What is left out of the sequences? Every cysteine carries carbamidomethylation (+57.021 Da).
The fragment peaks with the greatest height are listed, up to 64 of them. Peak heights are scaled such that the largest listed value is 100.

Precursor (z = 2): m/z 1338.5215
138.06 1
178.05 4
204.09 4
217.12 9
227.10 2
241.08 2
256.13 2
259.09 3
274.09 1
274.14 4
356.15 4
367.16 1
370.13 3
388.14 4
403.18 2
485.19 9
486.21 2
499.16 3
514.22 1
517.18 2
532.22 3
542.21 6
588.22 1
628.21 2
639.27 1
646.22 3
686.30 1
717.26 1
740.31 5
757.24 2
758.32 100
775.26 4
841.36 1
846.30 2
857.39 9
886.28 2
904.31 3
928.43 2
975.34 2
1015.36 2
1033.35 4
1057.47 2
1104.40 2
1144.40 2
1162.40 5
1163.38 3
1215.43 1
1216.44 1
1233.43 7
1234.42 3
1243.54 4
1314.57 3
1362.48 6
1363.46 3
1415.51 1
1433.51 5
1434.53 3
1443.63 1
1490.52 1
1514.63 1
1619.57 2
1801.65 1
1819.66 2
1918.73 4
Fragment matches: 217.12 (y2 +PT), 274.14 (y3 +G), 403.18 (y4 +E), 532.22 (y5 +E), 758.32 (y7 +PE), 857.39 (y8 +V), 928.43 (y9 +A), 1057.47 (y10 +E), 1243.54 (y12 +GE), 1314.57 (y13 +A), 1443.63 (y14 +E), 259.09 (b2 +EE), 388.14 (b3 +E), 517.18 (b4 +E), 646.22 (b5 +E), 775.26 (b6 +E), 904.31 (b7 +E), 1033.35 (b8 +E), 1162.40 (b9 +E), 1233.43 (b10 +A), 1362.48 (b11 +E), 1433.51 (b12 +A), 1490.52 (b13 +G), 1619.57 (b14 +E), 1819.66 (b16 +EA), 1918.73 (b17 +V), 256.13 (y3-18), 514.22 (y5-18), 740.31 (y7-18), 241.08 (b2-18), 370.13 (b3-18), 499.16 (b4-18), 628.21 (b5-18), 1215.43 (b10-18), 1415.51 (b12-18), 1801.65 (b16-18), 227.10 (PE internal), 356.15 (PEE internal), 485.19 (PEEE internal), 542.21 (PEEEG internal), 639.27 (PEEEGP internal), 1216.44 (b10-18+i)
Interpretation: EEEEEEEEEAEAGEEAVPEEEGPT
Assignment confidence: 99%
Precursor error: +1.2 ppm; Explained intensity: 84%; Bond coverage: 20 of 23; From protein: Chromogranin-A (CHGA, P10645); Order taken from the database: P18-E19, P23-T24

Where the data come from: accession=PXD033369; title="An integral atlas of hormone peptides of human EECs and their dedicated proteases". organism=Homo sapiens. Human ileum-derived organoids with doxycycline-inducible NEUROG3 were differentiated into enteroendocrine cells to study prohormone processing. CRISPR-Cas9 knockouts of hormone-processing proteases (PCSK1, PCSK2, PCSK1/PCSK2, CPE, CPB1 and others) were compared with parental and wild-type sibling clones by peptidomics of intracellular lysates and stimulated secretomes, in technical triplicates. Conditions of this sample: genotype: PCSK2 knockout. Digestion of the proteins employed trypsin. Measured on Orbitrap Exploris 480.